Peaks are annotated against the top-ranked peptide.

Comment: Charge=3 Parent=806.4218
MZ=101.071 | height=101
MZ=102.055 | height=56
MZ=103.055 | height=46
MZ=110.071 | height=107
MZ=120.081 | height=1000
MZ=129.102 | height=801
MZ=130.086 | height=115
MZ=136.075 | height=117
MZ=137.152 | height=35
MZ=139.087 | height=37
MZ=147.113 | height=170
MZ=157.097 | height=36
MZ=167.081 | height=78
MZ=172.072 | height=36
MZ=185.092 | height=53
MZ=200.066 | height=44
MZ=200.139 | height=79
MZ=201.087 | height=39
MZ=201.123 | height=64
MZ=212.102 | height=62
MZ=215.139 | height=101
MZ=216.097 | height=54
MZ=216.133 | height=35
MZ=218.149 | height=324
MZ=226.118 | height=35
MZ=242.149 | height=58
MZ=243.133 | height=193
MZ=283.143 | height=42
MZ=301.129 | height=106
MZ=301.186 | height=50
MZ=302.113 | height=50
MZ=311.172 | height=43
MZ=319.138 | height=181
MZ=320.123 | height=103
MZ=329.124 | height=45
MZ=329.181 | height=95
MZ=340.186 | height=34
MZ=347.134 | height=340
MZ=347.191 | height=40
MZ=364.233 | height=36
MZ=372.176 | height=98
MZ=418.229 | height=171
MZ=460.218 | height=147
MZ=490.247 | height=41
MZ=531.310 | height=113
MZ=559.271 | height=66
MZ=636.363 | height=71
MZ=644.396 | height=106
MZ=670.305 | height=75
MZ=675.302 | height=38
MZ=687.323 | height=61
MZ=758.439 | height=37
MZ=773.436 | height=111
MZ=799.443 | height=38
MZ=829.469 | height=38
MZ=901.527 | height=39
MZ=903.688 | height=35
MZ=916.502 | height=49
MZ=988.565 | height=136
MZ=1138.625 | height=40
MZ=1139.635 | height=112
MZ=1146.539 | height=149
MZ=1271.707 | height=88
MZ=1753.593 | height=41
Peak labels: y1+ = 147.113, y2+ = 218.149, y3+ = 347.191, y4+ = 418.229, y5+ = 531.310, y6+ = 644.396, y7+ = 773.436, y8+ = 901.527, y9+ = 988.565, y12+ = 1271.707, y12++ = 636.363, b2+ = 200.066, b3+ = 347.134, b4+ = 460.218, b6+ = 675.302, b10+ = 1146.539, y1-H2O+ = 129.102, y1-NH3+ = 130.086, y2-H2O+ = 200.139, y2-NH3+ = 201.123, y3-H2O+ = 329.181, b3-H2O+ = 329.124, a2+ = 172.072, a3+ = 319.138, internal-PS-CO = 157.097, internal-PS-H2O = 167.081, internal-PS = 185.092, internal-AE = 201.087, internal-EI-CO = 215.139, internal-QS = 216.097, internal-SK = 216.133, internal-IQ = 242.149, internal-EI = 243.133, Q immonium = 101.071, E immonium = 102.055, F immonium = 120.081
Proposed peptide: [Formyl]-NGFIQSLKDDPSVSKEILAEAK
Confidence: 0.80
Other candidates: anything else (0.20)
Precursor neutral mass: 2416.244 Da

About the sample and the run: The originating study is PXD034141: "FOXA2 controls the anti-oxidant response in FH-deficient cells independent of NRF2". The sample was prepared from Mus musculus. Cells dual crosslinked (DSG, formaldehyde), anti-FOXA2 or IgG immunoprecipitation, on-bead trypsin digestion, C18 cleanup; Dionex UltiMate 3000 UHPLC with Q Exactive HF, DDA top 10, HCD 28%, MS1 400-1600 m/z. Conditions of this sample: strain: Fh1fl/fl cell line; material: cells; genotype: wild type (Fh1 floxed); time: 48 hours culture; extract: RIME immunoprecipitation, on-bead tryptic digest. The proteins were cleaved with trypsin. Fragmentation by HCD; spectra measured on Q Exactive HF.